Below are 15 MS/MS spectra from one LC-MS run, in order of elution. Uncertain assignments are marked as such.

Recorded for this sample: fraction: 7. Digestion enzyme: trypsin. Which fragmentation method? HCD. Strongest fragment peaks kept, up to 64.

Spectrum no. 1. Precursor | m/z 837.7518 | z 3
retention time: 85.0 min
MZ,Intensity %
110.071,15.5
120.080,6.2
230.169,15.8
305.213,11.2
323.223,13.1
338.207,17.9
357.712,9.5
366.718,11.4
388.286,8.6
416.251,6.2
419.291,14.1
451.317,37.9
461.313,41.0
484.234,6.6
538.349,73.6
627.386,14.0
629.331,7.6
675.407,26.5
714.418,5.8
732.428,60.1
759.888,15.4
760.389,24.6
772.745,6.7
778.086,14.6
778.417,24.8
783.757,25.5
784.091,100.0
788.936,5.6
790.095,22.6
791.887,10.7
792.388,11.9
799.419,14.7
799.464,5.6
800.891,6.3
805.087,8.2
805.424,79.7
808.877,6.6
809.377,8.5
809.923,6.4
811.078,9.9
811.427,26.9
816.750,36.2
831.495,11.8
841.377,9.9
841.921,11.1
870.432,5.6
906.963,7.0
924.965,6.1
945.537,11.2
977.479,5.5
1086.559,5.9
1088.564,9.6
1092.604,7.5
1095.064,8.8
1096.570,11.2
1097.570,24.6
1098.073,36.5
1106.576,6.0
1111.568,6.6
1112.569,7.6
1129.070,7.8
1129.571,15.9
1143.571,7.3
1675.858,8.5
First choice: (tmtpro)-RPS(ph)QNAM(ox)SFFNVGHSK(tmtpro) [strong, 95%]
Ion assignments:
451.317: y1
538.349: y2
675.407: y3
338.207: y3++
732.428: y4
366.718: y4++
831.495: y5
416.251: y5++
945.537: y6
1092.604: y7
461.313: b1
484.234: b5++
714.418: y4-H2O
357.712: y4-H2O++
627.386: b3-H3PO4
791.887: b11-H3PO4++
805.087: precursor-H3PO4+++
110.071: imm. H
120.080: imm. F
305.213: intact tag
792.388: b11-H3PO4++ 13C

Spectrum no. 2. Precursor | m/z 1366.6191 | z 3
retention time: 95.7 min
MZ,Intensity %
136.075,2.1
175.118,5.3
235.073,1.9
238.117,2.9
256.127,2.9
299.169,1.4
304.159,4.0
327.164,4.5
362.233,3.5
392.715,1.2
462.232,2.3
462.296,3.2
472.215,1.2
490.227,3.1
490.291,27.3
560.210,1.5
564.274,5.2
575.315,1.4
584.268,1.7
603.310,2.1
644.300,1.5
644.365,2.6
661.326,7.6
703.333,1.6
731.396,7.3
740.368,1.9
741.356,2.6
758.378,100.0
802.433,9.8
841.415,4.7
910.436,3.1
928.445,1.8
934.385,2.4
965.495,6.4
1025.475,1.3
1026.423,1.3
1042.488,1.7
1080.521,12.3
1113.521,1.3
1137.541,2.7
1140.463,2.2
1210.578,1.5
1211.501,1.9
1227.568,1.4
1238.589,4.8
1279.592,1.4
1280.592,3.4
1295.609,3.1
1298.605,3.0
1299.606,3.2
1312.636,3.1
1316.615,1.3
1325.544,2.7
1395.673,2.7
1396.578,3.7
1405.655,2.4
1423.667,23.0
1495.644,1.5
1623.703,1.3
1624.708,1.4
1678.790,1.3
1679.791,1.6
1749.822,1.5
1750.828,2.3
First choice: (tmtpro)-GQPGSAYDGTGQPSAAYLSM(ox)SQGAVANANST(ph)PPPYER [strong, 95%]; (tmtpro)-GQPGSAYDGTGQPSAAYLSM(ox)SQGAVANANS(ph)TPPPYER [very weak, 5%]
The doubt is over which residue is modified.
Ion assignments for the leading candidate:
175.118: y1
304.159: y2
564.274: y4
661.326: y5
758.378: y6
1026.423: y8
1140.463: y9
1211.501: y10
1325.544: y11
1396.578: y12
1495.644: y13
1623.703: y15
362.233: b1
490.291: b2
644.365: b4
731.396: b5
802.433: b6
965.495: b7
1080.521: b8
1137.541: b9
1238.589: b10
1295.609: b11
1423.667: b12
1678.790: b15
1749.822: b16
644.300: y5-NH3
740.368: y6-H2O
741.356: y6-NH3
841.415: y7-H3PO4
928.445: y8-H3PO4
1042.488: y9-H3PO4
1113.521: y10-H3PO4
1227.568: y11-H3PO4
1298.605: y12-H3PO4
1405.655: b12-H2O
462.296: a2
1395.673: a12
235.073: int(SM(ox))
238.117: int(PSA-H2O)
256.127: int(PSA)
299.169: int(GAVA)
327.164: int(PSAA)
490.227: int(PSAAY)
584.268: int(PPPYE)
603.310: int(PSAAYL)
136.075: imm. Y
1299.606: y12-H3PO4 13C
1624.708: y15 13C
1679.791: b15 13C
1750.828: b16 13C

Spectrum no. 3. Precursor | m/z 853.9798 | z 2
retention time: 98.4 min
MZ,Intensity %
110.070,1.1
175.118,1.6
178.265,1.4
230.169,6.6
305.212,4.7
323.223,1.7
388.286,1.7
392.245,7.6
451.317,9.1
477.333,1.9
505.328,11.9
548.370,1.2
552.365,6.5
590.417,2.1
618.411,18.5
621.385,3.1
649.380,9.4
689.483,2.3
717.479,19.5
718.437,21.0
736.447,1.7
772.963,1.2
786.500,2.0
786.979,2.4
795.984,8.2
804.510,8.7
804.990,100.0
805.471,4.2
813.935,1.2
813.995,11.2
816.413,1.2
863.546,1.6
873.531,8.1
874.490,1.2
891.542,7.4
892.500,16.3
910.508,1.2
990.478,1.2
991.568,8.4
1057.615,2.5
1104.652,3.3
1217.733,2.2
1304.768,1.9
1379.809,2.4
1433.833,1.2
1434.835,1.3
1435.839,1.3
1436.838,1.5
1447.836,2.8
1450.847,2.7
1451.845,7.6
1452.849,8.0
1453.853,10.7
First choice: (tmtpro)-SLLVSSPS(ph)TK(tmtpro) [strong, 95%]
Ion assignments:
451.317: y1
552.365: y2
816.413: y4
990.478: y6
392.245: b1
505.328: b2
618.411: b3
717.479: b4
804.510: b5
891.542: b6
621.385: y3-H3PO4
718.437: y4-H3PO4
805.471: y5-H3PO4
892.500: y6-H3PO4
991.568: y7-H3PO4
1104.652: y8-H3PO4
1217.733: y9-H3PO4
786.500: b5-H2O
873.531: b6-H2O
1057.615: b8-H3PO4
477.333: a2
590.417: a3
689.483: a4
863.546: a6
804.990: precursor-H3PO4++
305.212: intact tag

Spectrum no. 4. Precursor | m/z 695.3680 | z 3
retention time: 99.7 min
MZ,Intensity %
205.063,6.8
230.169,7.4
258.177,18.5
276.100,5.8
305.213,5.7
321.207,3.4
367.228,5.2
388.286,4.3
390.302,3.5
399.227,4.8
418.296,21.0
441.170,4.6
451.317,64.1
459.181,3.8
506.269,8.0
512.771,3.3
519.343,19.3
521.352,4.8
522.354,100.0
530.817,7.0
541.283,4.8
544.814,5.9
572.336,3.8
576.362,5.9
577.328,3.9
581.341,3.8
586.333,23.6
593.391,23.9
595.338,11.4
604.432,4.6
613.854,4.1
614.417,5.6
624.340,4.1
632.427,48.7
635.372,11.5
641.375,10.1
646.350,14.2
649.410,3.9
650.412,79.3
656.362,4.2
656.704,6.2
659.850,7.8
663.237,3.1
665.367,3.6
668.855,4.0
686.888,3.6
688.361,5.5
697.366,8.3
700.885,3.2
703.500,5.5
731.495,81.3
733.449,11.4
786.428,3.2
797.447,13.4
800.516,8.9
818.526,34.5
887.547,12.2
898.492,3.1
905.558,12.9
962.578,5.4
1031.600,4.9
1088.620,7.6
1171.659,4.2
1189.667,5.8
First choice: (tmtpro)-ITLVSSGS(ph)GTM(ox)GAAK(tmtpro) [very strong, 99%]
Ion assignments:
451.317: y1
522.354: y2
593.391: y3
650.412: y4
797.447: y5
399.227: y5++
898.492: y6
418.296: b1
519.343: b2
632.427: b3
731.495: b4
818.526: b5
905.558: b6
962.578: b7
576.362: y3-NH3
733.449: y5-CH4SO
367.228: y5-CH4SO++
512.771: y8-H3PO4++
541.283: y9-H3PO4++
614.417: b3-H2O
800.516: b5-H2O
887.547: b6-H2O
1031.600: b8-H3PO4
1088.620: b9-H3PO4
1189.667: b10-H3PO4
390.302: a1
604.432: a3
703.500: a4
205.063: int(M(ox)G)
276.100: int(M(ox)GA)
305.213: intact tag

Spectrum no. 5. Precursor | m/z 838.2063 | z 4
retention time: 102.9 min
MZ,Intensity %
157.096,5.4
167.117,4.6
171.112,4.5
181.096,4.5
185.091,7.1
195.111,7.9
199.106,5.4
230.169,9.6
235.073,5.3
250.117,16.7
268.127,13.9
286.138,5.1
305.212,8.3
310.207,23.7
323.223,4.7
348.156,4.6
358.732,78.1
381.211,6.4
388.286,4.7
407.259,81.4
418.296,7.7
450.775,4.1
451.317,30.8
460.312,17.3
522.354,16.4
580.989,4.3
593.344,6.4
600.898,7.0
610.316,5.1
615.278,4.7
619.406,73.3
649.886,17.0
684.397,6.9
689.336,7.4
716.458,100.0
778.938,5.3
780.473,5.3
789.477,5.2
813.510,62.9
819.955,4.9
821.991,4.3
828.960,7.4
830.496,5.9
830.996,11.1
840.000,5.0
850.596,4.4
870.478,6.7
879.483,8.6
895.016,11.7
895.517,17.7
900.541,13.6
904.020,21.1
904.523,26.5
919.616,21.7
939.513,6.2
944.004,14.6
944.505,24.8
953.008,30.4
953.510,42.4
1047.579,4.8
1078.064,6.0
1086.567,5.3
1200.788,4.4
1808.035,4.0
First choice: (tmtpro)-LK(tmtpro)S(ph)PALSSTTTEPTSLM(ox)SPPPAK(tmtpro) [very strong, 99%]
Ion assignments:
451.317: y1
522.354: y2
619.406: y3
310.207: y3++
716.458: y4
358.732: y4++
813.510: y5
407.259: y5++
900.541: y6
450.775: y6++
1047.579: y7
418.296: b1
850.596: b2
593.344: b5++
649.886: b6++
953.008: b12++
919.616: b3-H3PO4
460.312: b3-H3PO4++
1200.788: b6-H3PO4
600.898: b6-H3PO4++
684.397: b7-H2O++
828.960: b10-H2O++
879.483: b11-H2O++
904.020: b12-H3PO4++
944.004: b12-H2O++
1086.567: b15-H2O++
157.096: int(SP-CO)
167.117: int(PP-CO)
171.112: int(PT-CO)
181.096: int(PT-H2O)
185.091: int(SP)
195.111: int(PP)
199.106: int(PT)
235.073: int(M(ox)S)
268.127: int(PTS-H2O)
286.138: int(PTS)
348.156: int(SLM(ox))
305.212: intact tag
904.523: b12-H3PO4++ 13C
944.505: b12-H2O++ 13C
953.510: b12++ 13C

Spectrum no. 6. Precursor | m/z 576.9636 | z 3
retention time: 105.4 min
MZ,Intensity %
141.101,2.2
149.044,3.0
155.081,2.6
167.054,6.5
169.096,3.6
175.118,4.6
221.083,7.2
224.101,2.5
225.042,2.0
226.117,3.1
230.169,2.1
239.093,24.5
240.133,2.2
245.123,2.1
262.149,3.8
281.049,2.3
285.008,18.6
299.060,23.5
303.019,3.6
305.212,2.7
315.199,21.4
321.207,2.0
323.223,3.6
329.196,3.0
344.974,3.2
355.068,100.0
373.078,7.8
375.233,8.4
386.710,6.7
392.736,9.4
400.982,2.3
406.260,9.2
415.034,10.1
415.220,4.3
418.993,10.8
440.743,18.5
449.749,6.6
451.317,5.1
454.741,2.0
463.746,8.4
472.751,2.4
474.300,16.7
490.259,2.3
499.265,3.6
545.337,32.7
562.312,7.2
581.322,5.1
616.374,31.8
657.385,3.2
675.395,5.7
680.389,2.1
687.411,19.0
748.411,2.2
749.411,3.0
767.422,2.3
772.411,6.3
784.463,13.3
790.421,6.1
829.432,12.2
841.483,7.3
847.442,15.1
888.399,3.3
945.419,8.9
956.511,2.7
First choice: (tmtpro)-TSS(ph)LDGPAAAVLSR [weak, 50%]; (tmtpro)-TS(ph)SLDGPAAAVLSR [weak, 50%]
The doubt is over which residue is modified.
Ion assignments for the leading candidate:
175.118: y1
262.149: y2
375.233: y3
474.300: y4
545.337: y5
616.374: y6
687.411: y7
784.463: y8
392.736: y8++
841.483: y9
956.511: y10
406.260: b1
888.399: b5
945.419: b6
245.123: y2-NH3
562.312: b3-H3PO4
675.395: b4-H3PO4
790.421: b5-H3PO4
847.442: b6-H3PO4
226.117: int(GPA)
240.133: int(PAA)
305.212: intact tag

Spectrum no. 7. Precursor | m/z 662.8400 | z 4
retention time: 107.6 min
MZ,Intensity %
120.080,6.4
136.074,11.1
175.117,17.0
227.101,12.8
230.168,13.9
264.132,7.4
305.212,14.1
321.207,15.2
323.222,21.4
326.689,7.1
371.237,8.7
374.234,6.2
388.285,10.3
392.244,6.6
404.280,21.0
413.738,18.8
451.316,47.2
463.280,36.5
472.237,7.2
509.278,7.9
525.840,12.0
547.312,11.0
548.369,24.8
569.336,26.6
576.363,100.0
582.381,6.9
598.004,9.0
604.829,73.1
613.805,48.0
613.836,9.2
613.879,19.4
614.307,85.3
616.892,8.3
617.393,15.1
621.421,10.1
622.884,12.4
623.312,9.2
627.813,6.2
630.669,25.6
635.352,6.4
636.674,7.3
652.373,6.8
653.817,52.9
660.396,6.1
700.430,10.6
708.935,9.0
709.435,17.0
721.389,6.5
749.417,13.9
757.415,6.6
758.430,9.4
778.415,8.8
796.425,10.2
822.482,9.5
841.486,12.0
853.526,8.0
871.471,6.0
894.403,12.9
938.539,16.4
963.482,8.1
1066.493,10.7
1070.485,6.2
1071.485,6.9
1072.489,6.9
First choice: (tmtpro)-SALPPPSLQTSEELGST(ph)PTPVR [strong, 85%]
Ion assignments:
175.117: y1
371.237: y3
569.336: y5
894.403: y8
392.244: b1
463.280: b2
576.363: b3
652.373: y6-H3PO4
326.689: y6-H3PO4++
796.425: y8-H3PO4
627.813: y12-H3PO4++
548.369: a3
614.307: int(PSLQTS)
305.212: intact tag

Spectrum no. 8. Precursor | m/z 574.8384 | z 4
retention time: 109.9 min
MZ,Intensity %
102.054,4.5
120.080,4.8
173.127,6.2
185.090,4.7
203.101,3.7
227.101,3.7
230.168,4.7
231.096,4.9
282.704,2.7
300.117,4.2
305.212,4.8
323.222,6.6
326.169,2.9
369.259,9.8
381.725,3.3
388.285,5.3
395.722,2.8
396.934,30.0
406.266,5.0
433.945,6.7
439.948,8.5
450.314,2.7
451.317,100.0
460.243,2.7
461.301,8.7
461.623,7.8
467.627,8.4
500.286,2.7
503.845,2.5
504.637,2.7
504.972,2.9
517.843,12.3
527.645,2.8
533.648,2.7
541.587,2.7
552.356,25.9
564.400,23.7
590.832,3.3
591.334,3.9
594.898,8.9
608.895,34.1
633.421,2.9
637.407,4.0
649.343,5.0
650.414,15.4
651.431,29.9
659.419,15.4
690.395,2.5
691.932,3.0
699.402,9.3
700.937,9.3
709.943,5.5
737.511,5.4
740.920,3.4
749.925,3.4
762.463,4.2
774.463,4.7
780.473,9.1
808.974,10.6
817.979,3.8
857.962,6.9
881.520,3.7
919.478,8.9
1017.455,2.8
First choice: (tmtpro)-K(tmtpro)PSIS(ph)ITTESLK(tmtpro) [very strong, 98%]
Ion assignments:
451.317: y1
564.400: y2
282.704: y2++
651.431: y3
780.473: y4
881.520: y5
737.511: b1
369.259: b1++
461.301: b3++
517.843: b4++
633.421: y3-H2O
762.463: y4-H2O
552.356: b5-H3PO4++
608.895: b6-H3PO4++
659.419: b7-H3PO4++
699.402: b7-H2O++
709.943: b8-H3PO4++
749.925: b8-H2O++
774.463: b9-H3PO4++
817.979: b10-H3PO4++
857.962: b10-H2O++
185.090: int(PS)
203.101: int(TT)
231.096: int(TE)
102.054: imm. E
305.212: intact tag

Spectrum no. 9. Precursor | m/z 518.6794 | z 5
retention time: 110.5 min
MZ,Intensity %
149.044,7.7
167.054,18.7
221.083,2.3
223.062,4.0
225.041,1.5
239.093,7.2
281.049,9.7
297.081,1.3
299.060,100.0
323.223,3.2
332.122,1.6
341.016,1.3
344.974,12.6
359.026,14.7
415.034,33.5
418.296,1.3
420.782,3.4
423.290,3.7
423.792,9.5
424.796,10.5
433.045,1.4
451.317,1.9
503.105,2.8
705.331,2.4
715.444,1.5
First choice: (tmtpro)-K(tmtpro)FSEEPEVAANFT(ph)K(tmtpro) [very weak, 20%]; (tmtpro)-K(tmtpro)FS(ph)EEPEVAANFTK(tmtpro) [very weak, 5%]
The doubt is over which residue is modified.
Ion assignments for the leading candidate:
451.317: y1

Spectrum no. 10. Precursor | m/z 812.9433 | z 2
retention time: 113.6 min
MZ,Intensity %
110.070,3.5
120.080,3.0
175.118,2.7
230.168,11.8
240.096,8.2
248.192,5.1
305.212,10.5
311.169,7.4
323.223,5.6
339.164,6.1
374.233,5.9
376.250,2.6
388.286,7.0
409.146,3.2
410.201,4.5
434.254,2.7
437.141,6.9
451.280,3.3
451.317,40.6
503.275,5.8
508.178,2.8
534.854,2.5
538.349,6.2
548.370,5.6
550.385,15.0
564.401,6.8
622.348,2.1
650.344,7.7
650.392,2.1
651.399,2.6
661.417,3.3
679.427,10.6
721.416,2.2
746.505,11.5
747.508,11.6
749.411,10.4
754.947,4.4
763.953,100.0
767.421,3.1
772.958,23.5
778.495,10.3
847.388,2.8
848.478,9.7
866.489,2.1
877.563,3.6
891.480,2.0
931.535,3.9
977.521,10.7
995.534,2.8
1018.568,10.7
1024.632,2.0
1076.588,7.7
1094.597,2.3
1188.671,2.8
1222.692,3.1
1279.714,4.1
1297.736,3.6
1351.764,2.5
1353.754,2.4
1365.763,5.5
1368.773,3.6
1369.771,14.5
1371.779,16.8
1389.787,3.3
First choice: (tmtpro)-S(ph)EFVVEVK(tmtpro) [very strong, 98%]
Ion assignments:
451.317: y1
550.385: y2
679.427: y3
778.495: y4
877.563: y5
1024.632: y6
847.388: b4
661.417: y3-H2O
503.275: b2-H3PO4
650.344: b3-H3PO4
749.411: b4-H3PO4
848.478: b5-H3PO4
977.521: b6-H3PO4
1076.588: b7-H3PO4
763.953: precursor-H3PO4++
120.080: imm. F
305.212: intact tag

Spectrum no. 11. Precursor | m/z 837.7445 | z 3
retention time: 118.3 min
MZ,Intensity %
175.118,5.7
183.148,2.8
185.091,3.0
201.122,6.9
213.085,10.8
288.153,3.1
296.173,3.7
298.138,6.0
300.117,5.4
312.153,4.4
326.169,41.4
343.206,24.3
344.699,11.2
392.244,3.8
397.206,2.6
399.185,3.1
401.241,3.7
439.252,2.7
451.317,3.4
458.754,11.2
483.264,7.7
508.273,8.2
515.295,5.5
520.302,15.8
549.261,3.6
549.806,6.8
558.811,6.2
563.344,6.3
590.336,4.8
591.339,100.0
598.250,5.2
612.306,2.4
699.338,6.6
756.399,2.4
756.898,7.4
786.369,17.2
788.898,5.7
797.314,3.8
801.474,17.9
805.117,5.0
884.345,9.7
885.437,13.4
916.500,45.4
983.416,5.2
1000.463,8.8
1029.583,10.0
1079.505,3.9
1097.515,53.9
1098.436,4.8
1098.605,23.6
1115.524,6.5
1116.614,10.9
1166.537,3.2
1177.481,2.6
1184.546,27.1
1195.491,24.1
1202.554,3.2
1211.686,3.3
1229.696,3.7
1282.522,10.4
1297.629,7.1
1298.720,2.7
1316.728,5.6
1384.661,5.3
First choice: (tmtpro)-SQAPLDLSLSPDVSSEAS(ph)PAR [strong, 95%]
Ion assignments:
175.118: y1
343.206: y3
797.314: y7
884.345: y8
983.416: y9
1098.436: y10
1195.491: y11
598.250: y11++
1282.522: y12
392.244: b1
520.302: b2
591.339: b3
801.474: b5
916.500: b6
1029.583: b7
1116.614: b8
1229.696: b9
1316.728: b10
483.264: y5-H3PO4
612.306: y6-H3PO4
699.338: y7-H3PO4
786.369: y8-H3PO4
885.437: y9-H3PO4
1000.463: y10-H3PO4
1097.515: y11-H3PO4
1177.481: y11-H2O
549.261: y11-H3PO4++
1184.546: y12-H3PO4
1297.629: y13-H3PO4
1384.661: y14-H3PO4
1098.605: b8-H2O
1211.686: b9-H2O
1298.720: b10-H2O
563.344: a3
185.091: int(SP)
201.122: int(LS)
213.085: int(PD)
288.153: int(SLS)
300.117: int(SPD)
312.153: int(PDV)
326.169: int(PLD)
397.206: int(APLD)
399.185: int(SPDV)
439.252: int(PLDL)

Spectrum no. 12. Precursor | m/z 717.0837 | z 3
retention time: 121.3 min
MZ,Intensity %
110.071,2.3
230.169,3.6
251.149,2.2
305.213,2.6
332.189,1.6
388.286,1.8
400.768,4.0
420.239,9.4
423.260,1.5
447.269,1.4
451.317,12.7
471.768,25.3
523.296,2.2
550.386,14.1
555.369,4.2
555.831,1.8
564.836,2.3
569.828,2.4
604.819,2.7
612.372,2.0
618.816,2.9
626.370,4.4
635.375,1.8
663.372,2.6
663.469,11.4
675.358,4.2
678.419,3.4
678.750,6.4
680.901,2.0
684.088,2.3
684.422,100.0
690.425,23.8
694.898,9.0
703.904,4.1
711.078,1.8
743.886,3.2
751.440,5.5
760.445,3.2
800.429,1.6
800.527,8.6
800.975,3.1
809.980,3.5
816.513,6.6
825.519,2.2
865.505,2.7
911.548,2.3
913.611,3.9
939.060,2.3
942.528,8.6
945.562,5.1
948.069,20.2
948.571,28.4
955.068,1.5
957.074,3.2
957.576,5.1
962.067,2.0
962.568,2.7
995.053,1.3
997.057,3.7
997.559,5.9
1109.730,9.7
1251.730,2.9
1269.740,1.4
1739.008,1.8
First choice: (tmtpro)-DSRPLS(ph)PVLHLVK(tmtpro) [very strong, 98%]
Ion assignments:
451.317: y1
550.386: y2
663.469: y3
800.527: y4
400.768: y4++
913.611: y5
1109.730: y7
555.369: y7++
865.505: y12++
420.239: b1
663.372: b3
332.189: b3++
618.816: b8++
675.358: b9++
743.886: b10++
800.429: b11++
816.513: y12-H3PO4++
942.528: b6-H3PO4
471.768: b6-H3PO4++
569.828: b8-H3PO4++
1251.730: b9-H3PO4
626.370: b9-H3PO4++
694.898: b10-H3PO4++
751.440: b11-H3PO4++
800.975: b12-H3PO4++
635.375: a3
684.422: precursor-H3PO4+++
711.078: precursor-H2O+++
251.149: int(LH)
447.269: int(PVLH)
110.071: imm. H
305.213: intact tag

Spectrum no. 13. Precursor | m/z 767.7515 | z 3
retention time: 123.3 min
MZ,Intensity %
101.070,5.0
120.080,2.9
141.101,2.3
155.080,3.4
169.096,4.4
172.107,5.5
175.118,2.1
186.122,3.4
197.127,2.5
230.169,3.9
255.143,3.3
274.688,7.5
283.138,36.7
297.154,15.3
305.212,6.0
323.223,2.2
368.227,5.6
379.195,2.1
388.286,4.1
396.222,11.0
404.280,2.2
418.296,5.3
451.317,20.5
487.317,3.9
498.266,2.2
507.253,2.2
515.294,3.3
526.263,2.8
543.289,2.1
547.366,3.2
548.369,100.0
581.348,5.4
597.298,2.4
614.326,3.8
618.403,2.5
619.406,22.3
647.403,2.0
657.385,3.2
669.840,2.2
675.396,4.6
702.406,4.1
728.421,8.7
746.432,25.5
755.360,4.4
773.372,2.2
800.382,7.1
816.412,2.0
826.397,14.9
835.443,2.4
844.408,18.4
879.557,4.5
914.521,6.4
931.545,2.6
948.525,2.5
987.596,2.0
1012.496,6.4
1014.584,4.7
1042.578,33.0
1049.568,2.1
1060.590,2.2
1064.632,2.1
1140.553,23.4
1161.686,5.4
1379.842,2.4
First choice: (tmtpro)-LS(ph)STAPAQPGQLFAPK(tmtpro) [moderate, 80%]; (tmtpro)-LSS(ph)TAPAQPGQLFAPK(tmtpro) [very weak, 20%]
The doubt is over which residue is modified.
Ion assignments for the leading candidate:
451.317: y1
548.369: y2
274.688: y2++
619.406: y3
879.557: y5
1064.632: y7
1161.686: y8
581.348: y8++
418.296: b1
773.372: b4
844.408: b5
1012.496: b7
1140.553: b8
487.317: b2-H3PO4
675.396: b4-H3PO4
755.360: b4-H2O
746.432: b5-H3PO4
826.397: b5-H2O
914.521: b7-H3PO4
1042.578: b8-H3PO4
816.412: a5
141.101: int(AP-CO)
155.080: int(PG)
169.096: int(AP)
283.138: int(QPG)
297.154: int(PAQ)
396.222: int(PGQL)
543.289: int(PGQLF)
614.326: int(PGQLFA)
101.070: imm. Q
120.080: imm. F
305.212: intact tag

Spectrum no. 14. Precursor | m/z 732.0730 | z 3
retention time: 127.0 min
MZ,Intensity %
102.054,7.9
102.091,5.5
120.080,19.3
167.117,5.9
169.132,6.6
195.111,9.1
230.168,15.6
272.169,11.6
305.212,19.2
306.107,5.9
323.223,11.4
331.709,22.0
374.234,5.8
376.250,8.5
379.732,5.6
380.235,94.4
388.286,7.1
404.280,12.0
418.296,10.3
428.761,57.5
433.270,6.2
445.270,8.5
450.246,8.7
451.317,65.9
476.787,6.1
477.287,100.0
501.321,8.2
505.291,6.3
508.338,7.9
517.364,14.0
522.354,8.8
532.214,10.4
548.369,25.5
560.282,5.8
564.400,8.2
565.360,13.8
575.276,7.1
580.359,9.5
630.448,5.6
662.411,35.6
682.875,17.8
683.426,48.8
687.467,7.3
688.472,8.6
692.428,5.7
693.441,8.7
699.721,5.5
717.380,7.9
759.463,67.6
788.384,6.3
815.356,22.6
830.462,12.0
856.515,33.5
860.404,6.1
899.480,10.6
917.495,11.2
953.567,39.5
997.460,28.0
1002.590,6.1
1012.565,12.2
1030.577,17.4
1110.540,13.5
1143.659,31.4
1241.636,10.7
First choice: (tmtpro)-ASGT(ph)GGLSLLPPPPGGK(tmtpro) [weak, 50%]; (tmtpro)-AS(ph)GTGGLSLLPPPPGGK(tmtpro) [weak, 50%]
The doubt is over which residue is modified.
Ion assignments for the leading candidate:
451.317: y1
508.338: y2
565.360: y3
662.411: y4
331.709: y4++
759.463: y5
380.235: y5++
856.515: y6
428.761: y6++
953.567: y7
477.287: y7++
376.250: b1
815.356: b6
1241.636: b10
445.270: b2-H2O
717.380: b6-H3PO4
830.462: b7-H3PO4
917.495: b8-H3PO4
997.460: b8-H2O
1030.577: b9-H3PO4
1110.540: b9-H2O
1143.659: b10-H3PO4
167.117: int(PP-CO)
195.111: int(PP)
305.212: intact tag

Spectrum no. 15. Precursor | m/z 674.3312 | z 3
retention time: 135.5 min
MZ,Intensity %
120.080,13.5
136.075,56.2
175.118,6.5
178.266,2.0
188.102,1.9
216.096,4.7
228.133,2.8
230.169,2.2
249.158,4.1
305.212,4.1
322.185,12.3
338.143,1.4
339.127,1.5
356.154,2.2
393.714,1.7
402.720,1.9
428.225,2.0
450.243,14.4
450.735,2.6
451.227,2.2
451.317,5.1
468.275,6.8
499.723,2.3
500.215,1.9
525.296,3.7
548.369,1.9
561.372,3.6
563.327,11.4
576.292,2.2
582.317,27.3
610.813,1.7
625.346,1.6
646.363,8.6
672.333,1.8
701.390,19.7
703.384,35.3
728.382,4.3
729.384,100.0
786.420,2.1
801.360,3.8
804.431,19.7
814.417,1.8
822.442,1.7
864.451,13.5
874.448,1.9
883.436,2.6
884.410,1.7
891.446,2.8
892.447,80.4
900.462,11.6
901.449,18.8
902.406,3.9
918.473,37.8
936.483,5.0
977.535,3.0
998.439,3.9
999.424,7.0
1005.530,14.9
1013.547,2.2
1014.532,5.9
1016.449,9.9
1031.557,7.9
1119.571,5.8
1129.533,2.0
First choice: (tmtpro)-YGGFYINTGT(ph)LQFR [very strong, 99%]
Ion assignments:
175.118: y1
322.185: y2
450.243: y3
563.327: y4
801.360: y6
902.406: y7
1016.449: y8
1129.533: y9
468.275: b1
525.296: b2
582.317: b3
729.384: b4
892.447: b5
1005.530: b6
1119.571: b7
646.363: y5-H3PO4
703.384: y6-H3PO4
804.431: y7-H3PO4
402.720: y7-H3PO4++
918.473: y8-H3PO4
998.439: y8-H2O
999.424: y8-NH3
499.723: y8-H2O++
500.215: y8-NH3++
1031.557: y9-H3PO4
701.390: a4
864.451: a5
977.535: a6
188.102: int(NT-CO)
216.096: int(NT)
228.133: int(IN)
120.080: imm. F
136.075: imm. Y
305.212: intact tag